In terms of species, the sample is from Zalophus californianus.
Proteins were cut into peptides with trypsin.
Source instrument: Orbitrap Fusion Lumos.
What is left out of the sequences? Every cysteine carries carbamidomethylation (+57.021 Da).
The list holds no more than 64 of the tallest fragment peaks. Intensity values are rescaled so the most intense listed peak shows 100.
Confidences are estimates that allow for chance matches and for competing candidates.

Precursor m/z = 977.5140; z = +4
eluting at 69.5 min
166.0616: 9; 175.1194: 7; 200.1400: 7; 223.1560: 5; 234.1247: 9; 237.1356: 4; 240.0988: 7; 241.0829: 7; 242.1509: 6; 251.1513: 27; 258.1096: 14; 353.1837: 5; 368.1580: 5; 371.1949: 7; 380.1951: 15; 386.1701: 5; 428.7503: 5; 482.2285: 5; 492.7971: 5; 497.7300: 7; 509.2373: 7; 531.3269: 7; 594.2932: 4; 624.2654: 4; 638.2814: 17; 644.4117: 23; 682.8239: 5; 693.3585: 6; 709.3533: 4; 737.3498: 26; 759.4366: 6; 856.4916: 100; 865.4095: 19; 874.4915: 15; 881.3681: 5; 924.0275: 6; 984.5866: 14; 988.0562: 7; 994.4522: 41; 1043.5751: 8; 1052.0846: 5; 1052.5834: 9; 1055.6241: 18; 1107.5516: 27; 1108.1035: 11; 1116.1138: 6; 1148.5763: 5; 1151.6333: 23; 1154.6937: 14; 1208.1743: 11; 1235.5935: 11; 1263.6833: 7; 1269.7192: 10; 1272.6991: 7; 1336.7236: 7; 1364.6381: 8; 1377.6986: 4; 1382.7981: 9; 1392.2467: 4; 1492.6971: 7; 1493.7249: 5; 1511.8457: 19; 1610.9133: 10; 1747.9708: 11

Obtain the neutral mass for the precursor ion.
3906.027 Da = 4 × (m/z − 1.00728).

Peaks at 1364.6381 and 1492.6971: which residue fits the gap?
A gap of 128.0590 fits glutamine (Q), residue mass 128.0586.

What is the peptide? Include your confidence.
IHEEEVQELQEQLAQQQVHVELDVAKPDLTAALR, confident, 99%

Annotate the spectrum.
y1	175.12
int. AK	200.14
a2	223.16
int. VH	237.14
int. QE-H2O	240.10
int. LQ	242.15
b2	251.15
int. QE	258.11
int. QEL-H2O	353.18
int. QEQ-H2O	368.16
int. QEL	371.19
b3	380.20
int. QEQ	386.17
y8^2+	428.75
y9^2+	492.80
b8^2+	497.73
b4	509.24
y5	531.33
b5	638.28
y6	644.41
b11^2+	682.82
a6	709.35
b6	737.35
y7	759.44
y8	856.49
b7	865.41
y16^2+	874.49
y17^2+	924.03
y9	984.59
y18^2+	988.06
b8	994.45
y19-NH3^2+	1043.58
y19^2+	1052.08
y19^2+ M+1	1052.58
y10	1055.62
y20^2+	1116.11
y21^2+	1151.63
y11	1154.69
y22^2+	1208.17
b10	1235.59
y23-NH3^2+	1263.68
y12	1269.72
y24^2+	1336.72
b11	1364.64
y13	1382.80
y25-NH3^2+	1392.25
b12	1492.70
y14	1511.85
y15	1610.91
y16	1747.97